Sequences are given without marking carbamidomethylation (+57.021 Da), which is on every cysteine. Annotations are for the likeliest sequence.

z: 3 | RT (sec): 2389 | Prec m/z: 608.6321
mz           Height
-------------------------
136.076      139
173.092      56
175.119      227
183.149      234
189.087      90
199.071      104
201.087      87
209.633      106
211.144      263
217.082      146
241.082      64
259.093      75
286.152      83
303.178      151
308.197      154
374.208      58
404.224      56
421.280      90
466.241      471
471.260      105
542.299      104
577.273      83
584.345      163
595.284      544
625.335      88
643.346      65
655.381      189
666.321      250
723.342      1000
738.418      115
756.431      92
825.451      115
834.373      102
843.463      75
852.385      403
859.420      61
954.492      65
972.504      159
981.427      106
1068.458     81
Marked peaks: immonium Y 136.076, internal-AT 173.092, y1 175.119, a2 183.149, internal-TS 189.087, internal-SE-H2O 199.071, internal-AE 201.087, b2 211.144, internal-SE 217.082, internal-EE-H2O 241.082, internal-EE 259.093, y2-NH3 286.152, y2 303.178, b3 308.197, internal-PLY 374.208, b4 421.280, y3 466.241, internal-PPLY 471.260, internal-PPLYA 542.299, y4-H2O 577.273, b5 584.345, y4 595.284, internal-PPLYAT 643.346, b6 655.381, y5 666.321, y6 723.342, b7-H2O 738.418, b7 756.431, b8-H2O 825.451, y7-H2O 834.373, b8 843.463, y7 852.385, b9-H2O 954.492, b9 972.504, y8 981.427, y9 1068.458
Peptide call: LPPLYATSEEGAEYQR (95%)
PTMs: none
Molecular formula: C81H122N20O28
Theoretical neutral mass: 1822.8737 Da
From protein: Slr1970 protein (slr1970, P74113)
Organism: Synechocystis sp.
Residues whose order the peaks leave open: L1-P2

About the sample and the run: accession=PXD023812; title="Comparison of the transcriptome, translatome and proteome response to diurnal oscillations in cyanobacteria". The sample under study is from Synechocystis sp. PCC 6803 substr. GT-I. Recorded for this sample: strain: PCC 6803 substrain GT-I; material: cells; medium: BG-11; setting: turbidostat photobioreactor, artificial day-night light regime, 7% CO2. For digestion, trypsin was used. The spectra come from Q Exactive HF, and fragmentation was by HCD.